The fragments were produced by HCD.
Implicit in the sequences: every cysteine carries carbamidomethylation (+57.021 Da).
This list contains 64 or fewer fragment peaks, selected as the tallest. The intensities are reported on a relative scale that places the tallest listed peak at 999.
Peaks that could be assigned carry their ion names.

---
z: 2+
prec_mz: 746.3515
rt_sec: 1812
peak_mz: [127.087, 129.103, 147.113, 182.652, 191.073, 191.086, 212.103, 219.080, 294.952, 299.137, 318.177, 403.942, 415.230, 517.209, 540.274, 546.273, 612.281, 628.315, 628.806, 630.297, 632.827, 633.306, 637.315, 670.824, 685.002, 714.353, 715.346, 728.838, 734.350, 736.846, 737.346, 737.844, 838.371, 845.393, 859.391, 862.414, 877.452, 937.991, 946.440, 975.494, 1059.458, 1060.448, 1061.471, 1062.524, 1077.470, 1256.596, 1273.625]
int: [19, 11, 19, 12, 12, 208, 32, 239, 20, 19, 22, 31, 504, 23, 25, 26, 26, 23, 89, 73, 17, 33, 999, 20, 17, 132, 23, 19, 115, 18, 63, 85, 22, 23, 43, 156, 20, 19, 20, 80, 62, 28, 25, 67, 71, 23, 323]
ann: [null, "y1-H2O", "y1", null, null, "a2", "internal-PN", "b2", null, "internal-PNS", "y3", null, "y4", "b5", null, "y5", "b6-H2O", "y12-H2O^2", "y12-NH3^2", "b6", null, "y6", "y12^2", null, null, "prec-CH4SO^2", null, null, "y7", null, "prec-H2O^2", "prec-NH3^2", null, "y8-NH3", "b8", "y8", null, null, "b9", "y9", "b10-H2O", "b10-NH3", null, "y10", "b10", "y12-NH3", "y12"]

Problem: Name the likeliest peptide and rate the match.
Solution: M(+15.99)APNSLQTSMPGNK
Probability: 0.99